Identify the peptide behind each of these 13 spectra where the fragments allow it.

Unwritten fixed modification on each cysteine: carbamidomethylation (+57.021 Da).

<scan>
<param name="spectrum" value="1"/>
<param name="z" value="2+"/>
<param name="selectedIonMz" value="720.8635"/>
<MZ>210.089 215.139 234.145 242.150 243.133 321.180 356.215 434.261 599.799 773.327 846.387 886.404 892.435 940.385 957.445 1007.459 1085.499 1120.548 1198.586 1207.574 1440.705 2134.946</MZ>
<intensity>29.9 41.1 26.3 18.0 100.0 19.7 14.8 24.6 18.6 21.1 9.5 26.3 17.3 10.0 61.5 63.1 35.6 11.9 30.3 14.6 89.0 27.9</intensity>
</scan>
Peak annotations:
- 234.145: y2 +SK
- 321.180: y3 +S
- 434.261: y4 +I
- 773.327: y7 +SD[Cation:Na]D
- 886.404: y8 +I
- 957.445: y9 +A
- 1085.499: y10 +Q
- 1198.586: y11 +I
- 599.799: y11^2+
- 243.133: b2 +LE
- 356.215: b3 +I
- 892.435: b8
- 1007.459: b9 +D
- 1120.548: b10 +I
- 1207.574: b11 +S
- 215.139: a2
- 1440.705: p
- 242.150: int IQ
Sequence: LEIQAISDDISSK with a sodium ion in place of a proton (+21.982 Da) (unlocalised)
Est. probability: 90%
Protein: Cytochrome b6 (petB, P28056)

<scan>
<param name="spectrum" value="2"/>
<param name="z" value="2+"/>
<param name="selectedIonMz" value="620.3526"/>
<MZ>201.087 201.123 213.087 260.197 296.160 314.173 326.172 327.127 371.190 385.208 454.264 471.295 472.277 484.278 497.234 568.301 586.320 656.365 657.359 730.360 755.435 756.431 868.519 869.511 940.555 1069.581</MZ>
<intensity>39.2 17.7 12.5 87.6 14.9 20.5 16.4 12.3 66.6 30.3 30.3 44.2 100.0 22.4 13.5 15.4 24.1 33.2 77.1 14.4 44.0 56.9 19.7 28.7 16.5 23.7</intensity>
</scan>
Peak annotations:
- 260.197: y2 +IK
- 472.277: y4 +PN[Deamidated]
- 586.320: y5 +N
- 657.359: y6 +A
- 756.431: y7 +V
- 869.511: y8 +L
- 940.555: y9 +A
- 1069.581: y10 +E
- 371.190: b4
- 484.278: b5 +L
- 454.264: y4-18
- 201.087: int EA
- 213.087: int PN[Deamidated]
- 296.160: int EAL-18
- 314.173: int EAL
- 326.172: int PN[Deamidated]I
Sequence: AVEALVANPN[Deamidated]IK
Est. probability: 75%
Also possible: AVEALVAN[Deamidated]PNIK 20%
Protein: Elongation factor Tu (tuf, B1XI63)

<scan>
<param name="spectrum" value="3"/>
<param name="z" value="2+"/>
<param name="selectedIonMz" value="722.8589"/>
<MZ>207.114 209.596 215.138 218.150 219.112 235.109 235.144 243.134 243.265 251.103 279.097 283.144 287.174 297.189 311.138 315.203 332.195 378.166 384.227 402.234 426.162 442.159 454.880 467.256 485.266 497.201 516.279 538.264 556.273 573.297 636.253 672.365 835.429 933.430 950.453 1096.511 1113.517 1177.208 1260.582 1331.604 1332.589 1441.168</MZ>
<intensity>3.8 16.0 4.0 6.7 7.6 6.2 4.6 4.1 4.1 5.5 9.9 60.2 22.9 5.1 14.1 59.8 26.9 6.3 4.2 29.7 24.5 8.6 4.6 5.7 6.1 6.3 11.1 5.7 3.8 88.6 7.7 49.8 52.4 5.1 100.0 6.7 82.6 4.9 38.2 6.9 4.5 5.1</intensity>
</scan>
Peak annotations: no assignments
Sequence: no peptide assigned

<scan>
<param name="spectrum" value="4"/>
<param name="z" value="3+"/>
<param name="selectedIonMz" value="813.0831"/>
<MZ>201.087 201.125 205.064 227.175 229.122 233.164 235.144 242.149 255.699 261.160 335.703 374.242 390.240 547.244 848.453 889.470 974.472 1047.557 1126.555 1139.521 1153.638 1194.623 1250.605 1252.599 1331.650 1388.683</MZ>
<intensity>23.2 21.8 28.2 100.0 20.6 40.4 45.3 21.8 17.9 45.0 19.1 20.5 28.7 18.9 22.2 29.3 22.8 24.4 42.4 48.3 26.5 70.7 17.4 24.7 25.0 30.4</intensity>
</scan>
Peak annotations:
- 848.453: y7
- 1047.557: y9 +AQ
- 1194.623: y10 +F
- 1388.683: y12 +GH
- 974.472: y18^2+
- 227.175: b2 +II
- 390.240: b3 +Y
- 229.122: y4-17^2+
Sequence: IIYVTDSGQAGHFAQVFQVAER picked at isotope +1
Est. probability: 90%
Protein: Arginine--tRNA ligase (argS, B1XPX8)

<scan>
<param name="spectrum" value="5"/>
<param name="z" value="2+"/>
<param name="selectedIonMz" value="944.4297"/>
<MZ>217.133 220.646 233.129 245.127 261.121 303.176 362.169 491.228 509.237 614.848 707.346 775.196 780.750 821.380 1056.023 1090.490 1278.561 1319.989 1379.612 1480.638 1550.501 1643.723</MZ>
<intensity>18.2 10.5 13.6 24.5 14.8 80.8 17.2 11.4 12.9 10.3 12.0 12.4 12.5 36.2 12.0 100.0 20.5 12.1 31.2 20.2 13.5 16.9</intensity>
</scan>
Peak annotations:
- 303.176: y2 +QR
- 707.346: y6
- 821.380: y7 +N
- 1090.490: y10 +PGN[Deamidated]
- 1278.561: y12 +ST
- 1379.612: y13 +T
- 1643.723: y15 +YT
- 245.127: b2 +FP
- 509.237: b4 +YT
- 491.228: b4-18
- 217.133: a2
- 233.129: int PY-28
- 261.121: int PY
- 362.169: int PYT
Sequence: FPYTTSTPGN[Deamidated]NFAADQR
Est. probability: 80%
Also possible: FPYTTSTPGNN[Deamidated]FAADQR 20%
Protein: C-phycocyanin subunit alpha (cpcA, P03943)

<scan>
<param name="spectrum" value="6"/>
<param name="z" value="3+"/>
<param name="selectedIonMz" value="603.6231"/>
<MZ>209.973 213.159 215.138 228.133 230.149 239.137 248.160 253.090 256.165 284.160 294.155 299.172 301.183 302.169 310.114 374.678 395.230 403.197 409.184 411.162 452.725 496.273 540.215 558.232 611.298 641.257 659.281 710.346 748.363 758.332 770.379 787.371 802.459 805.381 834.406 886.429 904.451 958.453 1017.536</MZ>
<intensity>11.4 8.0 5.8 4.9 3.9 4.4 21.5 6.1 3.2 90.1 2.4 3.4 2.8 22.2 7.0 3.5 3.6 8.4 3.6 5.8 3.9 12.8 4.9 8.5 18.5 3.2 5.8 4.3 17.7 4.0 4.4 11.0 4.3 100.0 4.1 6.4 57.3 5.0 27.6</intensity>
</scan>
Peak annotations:
- 256.165: b3 +ALA
- 904.451: b8
- 452.725: b8^2+
- 1017.536: b9 +L
Sequence: ALAAYEERLEVSDEDV
Est. probability: 65%

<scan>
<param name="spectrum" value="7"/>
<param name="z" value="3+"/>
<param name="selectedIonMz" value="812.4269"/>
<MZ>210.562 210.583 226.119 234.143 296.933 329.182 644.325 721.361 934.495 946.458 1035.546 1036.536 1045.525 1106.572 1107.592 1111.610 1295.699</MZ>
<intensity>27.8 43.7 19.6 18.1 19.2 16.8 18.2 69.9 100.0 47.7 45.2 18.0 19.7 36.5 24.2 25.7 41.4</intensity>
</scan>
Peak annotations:
- 234.143: y2 +SK
- 934.495: y9
- 1035.546: y10 +T
- 1106.572: y11 +A
- 721.361: b7
- 946.458: b9 +PQ
- 1045.525: b10 +V
- 226.119: int PQ
Sequence: IIQHGGDPQVGNLATPINASAFSK
Est. probability: 90%
Protein: Photosystem I reaction center subunit XI (psaL, Q54753) | Peptide ends: one end was not made by the enzyme

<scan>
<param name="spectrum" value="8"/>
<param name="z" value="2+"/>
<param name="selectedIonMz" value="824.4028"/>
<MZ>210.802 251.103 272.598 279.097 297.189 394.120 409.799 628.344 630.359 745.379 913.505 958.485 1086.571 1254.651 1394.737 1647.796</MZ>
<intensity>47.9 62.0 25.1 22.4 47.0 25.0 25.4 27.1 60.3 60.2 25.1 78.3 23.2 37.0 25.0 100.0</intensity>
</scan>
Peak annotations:
- 630.359: y5
- 745.379: y6 +N[Deamidated]
- 958.485: y8 +NV
- 1086.571: y9 +K
- 1254.651: y11 +PA
- 279.097: b2 +DY
- 394.120: b3 +D
- 251.103: a2
- 297.189: int PAK
Sequence: DYDPAKNVN[Deamidated]NLLDR
Est. probability: 85%
Also possible: DYDPAKNVNN[Deamidated]LLDR 5%
Protein: Photosystem I P700 chlorophyll a apoprotein A1 (psaA, P17154)

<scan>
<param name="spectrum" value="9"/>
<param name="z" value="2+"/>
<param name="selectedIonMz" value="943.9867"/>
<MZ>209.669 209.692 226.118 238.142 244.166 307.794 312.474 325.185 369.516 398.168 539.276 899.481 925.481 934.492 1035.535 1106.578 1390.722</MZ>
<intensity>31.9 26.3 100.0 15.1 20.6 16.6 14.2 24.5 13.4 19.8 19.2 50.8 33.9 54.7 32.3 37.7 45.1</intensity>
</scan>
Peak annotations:
- 539.276: y5
- 934.492: y9
- 1035.535: y10 +T
- 1106.578: y11 +A
- 1390.722: y14 +GNL
- 398.168: b4
- 325.185: int PQV
Sequence: GDPQVGNLATPINASAFSK
Est. probability: 90%
Protein: Photosystem I reaction center subunit XI (psaL, Q54753) | Peptide ends: one end was not made by the enzyme

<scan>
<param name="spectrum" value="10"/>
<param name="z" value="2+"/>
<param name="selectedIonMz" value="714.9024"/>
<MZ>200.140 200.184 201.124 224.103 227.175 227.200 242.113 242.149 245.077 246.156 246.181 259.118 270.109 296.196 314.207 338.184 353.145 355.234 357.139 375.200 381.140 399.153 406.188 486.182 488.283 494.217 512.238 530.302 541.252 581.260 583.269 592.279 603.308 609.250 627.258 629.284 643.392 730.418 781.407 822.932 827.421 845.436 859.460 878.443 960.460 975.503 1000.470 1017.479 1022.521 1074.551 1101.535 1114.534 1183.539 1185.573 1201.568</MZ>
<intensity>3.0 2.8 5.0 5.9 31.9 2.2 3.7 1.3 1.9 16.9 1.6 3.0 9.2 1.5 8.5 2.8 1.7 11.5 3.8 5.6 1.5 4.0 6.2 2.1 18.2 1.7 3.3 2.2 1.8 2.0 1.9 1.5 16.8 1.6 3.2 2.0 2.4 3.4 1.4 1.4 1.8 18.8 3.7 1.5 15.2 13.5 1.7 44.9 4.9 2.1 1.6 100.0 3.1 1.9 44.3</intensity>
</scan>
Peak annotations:
- 246.156: y2 +AR
- 488.283: y4 +EL
- 730.418: y6 +EI
- 859.460: y7 +E
- 227.175: b2 +LL
- 827.421: b7
Sequence: LLRADEEIELAR picked at isotope +1
Est. probability: 90%
Protein: RNA polymerase sigma factor SigA (rpoD, A0ABT6F0Y0)

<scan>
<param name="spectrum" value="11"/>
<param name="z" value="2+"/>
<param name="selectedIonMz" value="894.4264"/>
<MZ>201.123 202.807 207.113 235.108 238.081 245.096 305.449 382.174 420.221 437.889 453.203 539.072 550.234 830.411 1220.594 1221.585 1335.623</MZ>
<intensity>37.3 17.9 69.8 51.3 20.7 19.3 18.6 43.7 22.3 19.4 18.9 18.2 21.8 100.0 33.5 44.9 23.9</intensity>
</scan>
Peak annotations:
- 420.221: y3 +AW[Oxidation]K
- 1221.585: y10
- 1335.623: y11 +N
- 235.108: b2 +SF
- 382.174: b3 +F
- 550.234: b5-17
- 207.113: a2
Sequence: SFFANAEQSTWVAW[Oxidation]K
Est. probability: 40%

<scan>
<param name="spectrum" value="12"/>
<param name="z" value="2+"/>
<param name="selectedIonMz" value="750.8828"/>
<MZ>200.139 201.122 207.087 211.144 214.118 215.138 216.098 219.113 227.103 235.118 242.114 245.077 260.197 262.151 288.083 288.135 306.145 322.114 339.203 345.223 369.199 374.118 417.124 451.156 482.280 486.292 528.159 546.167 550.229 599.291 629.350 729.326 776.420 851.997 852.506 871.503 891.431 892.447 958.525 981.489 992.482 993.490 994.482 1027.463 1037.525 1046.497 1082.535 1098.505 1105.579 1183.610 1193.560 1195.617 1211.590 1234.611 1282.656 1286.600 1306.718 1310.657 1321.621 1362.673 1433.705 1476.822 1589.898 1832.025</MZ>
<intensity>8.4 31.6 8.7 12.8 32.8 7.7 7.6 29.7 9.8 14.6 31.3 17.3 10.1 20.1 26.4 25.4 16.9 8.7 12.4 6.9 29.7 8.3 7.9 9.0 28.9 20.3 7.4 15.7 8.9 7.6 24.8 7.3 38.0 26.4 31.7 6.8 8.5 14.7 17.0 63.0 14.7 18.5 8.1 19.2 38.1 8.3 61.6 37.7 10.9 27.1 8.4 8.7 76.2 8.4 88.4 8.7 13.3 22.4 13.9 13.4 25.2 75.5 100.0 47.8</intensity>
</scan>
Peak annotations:
- 981.489: y10
- 1082.535: y11 +T
- 1195.617: y12 +L
- 1282.656: y13 +S
- 219.113: b2 +AF
- 306.145: b3 +S
- 1027.463: b10
- 1098.505: b11 +A
- 1211.590: b12 +L
- 1310.657: b13 +V
- 288.135: b3-18
Sequence: AFSLTGEAVEALVTA plus a sodium ion in place of a proton (+21.982 Da), site not determined
Est. probability: 90%
Protein: tRNA-2-methylthio-N(6)-dimethylallyladenosine synthase (miaB, B1XQK7)

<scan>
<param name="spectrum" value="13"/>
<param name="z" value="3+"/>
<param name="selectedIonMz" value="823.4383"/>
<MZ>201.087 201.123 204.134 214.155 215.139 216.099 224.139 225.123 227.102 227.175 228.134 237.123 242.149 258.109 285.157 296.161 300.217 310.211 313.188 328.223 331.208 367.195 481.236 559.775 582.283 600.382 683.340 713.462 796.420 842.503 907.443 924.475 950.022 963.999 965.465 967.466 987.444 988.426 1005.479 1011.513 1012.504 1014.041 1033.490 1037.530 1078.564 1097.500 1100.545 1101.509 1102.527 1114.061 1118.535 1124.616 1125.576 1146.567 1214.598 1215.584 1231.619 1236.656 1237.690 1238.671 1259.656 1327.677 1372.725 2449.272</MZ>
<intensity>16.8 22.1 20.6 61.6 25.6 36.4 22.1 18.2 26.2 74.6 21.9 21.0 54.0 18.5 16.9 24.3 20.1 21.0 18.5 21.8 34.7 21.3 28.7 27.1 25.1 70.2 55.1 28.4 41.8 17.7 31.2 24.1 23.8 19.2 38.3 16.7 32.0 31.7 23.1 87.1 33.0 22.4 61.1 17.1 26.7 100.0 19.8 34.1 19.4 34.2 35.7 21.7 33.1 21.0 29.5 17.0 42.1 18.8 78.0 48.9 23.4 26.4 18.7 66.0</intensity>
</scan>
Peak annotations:
- 204.134: y2 +GK
- 367.195: y3 +Y
- 481.236: y4 +N
- 582.283: y5 +T
- 683.340: y6 +T
- 796.420: y7 +I
- 924.475: y8 +Q
- 1011.513: y9 +S
- 1124.616: y10 +I
- 1237.690: y11 +L
- 950.022: y17^2+
- 1014.041: y18^2+ +Q
- 1078.564: y19^2+ +E
- 1114.061: y20^2+ +A
- 242.149: b2 +QL
- 313.188: b3 +A
- 1005.479: b9
- 1118.535: b10 +I
- 1231.619: b11 +I
- 907.443: y8-17
- 224.139: b2-18
- 225.123: b2-17
- 296.161: b3-17
- 987.444: b9-18
- 988.426: b9-17
- 1100.545: b10-18
- 1101.509: b10-17
- 1214.598: b11-17
- 1327.677: b12-17
- 214.155: a2
- 201.087: int AE
- 201.123: int IS
- 215.139: int IT
- 216.099: int SQ
- 227.175: int II
- 228.134: int VQ
- 258.109: int EQ
- 285.157: int QGV
Sequence: QLAEQGVQEIILISQITTNYGK and a sodium ion in place of a proton (+21.982 Da), position not fixed by the fragments
Est. probability: 90%
Protein: Ribosomal protein uS12 methylthiotransferase RimO (rimO, B1XPZ7)

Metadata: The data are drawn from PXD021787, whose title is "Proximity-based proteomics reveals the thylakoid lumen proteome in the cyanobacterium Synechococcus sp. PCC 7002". Species listed for the study: Synechococcus sp. and Picosynechococcus sp. PCC 7002. APEX2 proximity labelling was used to map the thylakoid lumen proteome of the cyanobacterium Synechococcus sp. PCC 7002. Biotinylated proteins from cells expressing lumen-targeted PsbU-APEX2 were compared with those from cells expressing cytoplasmic GFP-APEX2 (two independent samples each) by label-free proteomics. In vivo biotin-phenol/H2O2 labelling, bead-beating lysis in RIPA buffer, streptavidin bead enrichment, on-bead trypsin digestion, STAGE-tip desalting; nanoLC on BEH C18 with a 160 min gradient, Q Exactive HF-X top-12 DDA; MaxQuant LFQ. Protease used: trypsin. Analysis was carried out on Q Exactive HF-X. Multiply charged fragments may be listed at their singly charged m/z, since the data were charge-deconvoluted.